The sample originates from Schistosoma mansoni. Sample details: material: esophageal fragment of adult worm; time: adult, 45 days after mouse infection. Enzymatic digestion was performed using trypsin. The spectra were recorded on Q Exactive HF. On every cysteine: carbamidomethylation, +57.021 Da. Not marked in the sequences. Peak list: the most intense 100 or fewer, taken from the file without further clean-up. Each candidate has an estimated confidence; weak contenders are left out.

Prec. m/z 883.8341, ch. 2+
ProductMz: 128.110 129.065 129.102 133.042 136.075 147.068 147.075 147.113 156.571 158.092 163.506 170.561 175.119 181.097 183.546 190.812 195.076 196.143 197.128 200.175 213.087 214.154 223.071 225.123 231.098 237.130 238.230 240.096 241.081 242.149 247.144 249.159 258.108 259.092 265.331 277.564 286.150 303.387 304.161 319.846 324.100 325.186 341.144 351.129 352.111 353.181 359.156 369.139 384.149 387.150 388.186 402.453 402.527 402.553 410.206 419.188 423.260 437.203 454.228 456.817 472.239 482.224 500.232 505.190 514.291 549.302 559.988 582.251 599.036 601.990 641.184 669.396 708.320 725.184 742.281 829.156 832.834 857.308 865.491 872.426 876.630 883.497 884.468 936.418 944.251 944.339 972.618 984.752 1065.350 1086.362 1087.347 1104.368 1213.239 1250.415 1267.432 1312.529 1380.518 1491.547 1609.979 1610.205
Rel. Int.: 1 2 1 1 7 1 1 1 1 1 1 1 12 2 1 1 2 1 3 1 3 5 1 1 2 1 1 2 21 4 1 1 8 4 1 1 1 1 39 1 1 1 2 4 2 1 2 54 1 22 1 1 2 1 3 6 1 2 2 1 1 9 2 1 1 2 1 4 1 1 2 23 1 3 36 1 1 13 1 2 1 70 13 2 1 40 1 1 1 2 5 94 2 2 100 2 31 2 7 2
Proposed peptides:
#1 EEQLYCSDCYDER (prob. 99%)
Elemental formula: C71H103N19O30S2
Bonds covered: 11 of 12
Measured neutral mass: 1765.654 Da
Order not shown by the fragments: none
Identified fragments:
ion	m/z
Imm-C(cam)	133.042
Imm-Y	136.075
y1-17	158.092
y1	175.119
internal QL-28	214.154
a2	231.098
internal EQ-18	240.096
b2-18	241.081
internal QL	242.149
internal EQ	258.108
b2	259.092
y2-18	286.150
y2	304.161
internal YC	324.100
a3	359.156
b3-18	369.139
b3	387.150
y3	419.188
a4	472.239
b4-18	482.224
b4	500.232
y4	582.251
y5	742.281
y6	857.308
y7	944.339
y8-18	1086.362
y8-17	1087.347
y8	1104.368
y9-17	1250.415
y9	1267.432
y10	1380.518
y11-17	1491.547